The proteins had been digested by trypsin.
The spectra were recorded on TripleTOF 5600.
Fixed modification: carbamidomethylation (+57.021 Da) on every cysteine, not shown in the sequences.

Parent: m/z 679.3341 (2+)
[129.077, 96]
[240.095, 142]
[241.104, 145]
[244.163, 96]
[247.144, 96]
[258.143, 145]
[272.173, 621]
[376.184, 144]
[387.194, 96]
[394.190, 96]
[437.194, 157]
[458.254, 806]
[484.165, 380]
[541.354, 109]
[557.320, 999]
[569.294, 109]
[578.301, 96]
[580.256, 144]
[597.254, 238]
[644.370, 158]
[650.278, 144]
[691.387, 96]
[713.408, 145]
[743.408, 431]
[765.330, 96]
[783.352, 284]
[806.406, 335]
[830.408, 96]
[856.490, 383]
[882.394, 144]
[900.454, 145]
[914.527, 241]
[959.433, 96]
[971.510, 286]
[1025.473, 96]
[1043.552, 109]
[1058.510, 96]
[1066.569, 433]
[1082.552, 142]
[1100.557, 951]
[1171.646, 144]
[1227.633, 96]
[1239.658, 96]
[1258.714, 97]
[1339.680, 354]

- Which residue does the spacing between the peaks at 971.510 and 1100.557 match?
  The peaks are 129.047 apart, matching glutamate (E) with residue mass 129.043.

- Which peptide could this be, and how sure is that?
  EQEDLWVWPR - near certain

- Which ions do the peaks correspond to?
  240.095 -> b2-18, 272.173 -> y2, 458.254 -> y3, 484.165 -> b4-18, 557.320 -> y4, 569.294 -> WVWP internal, 597.254 -> b5-18, 743.408 -> y5, 856.490 -> y6, 882.394 -> b7-18, 971.510 -> y7, 1082.552 -> y8-18, 1100.557 -> y8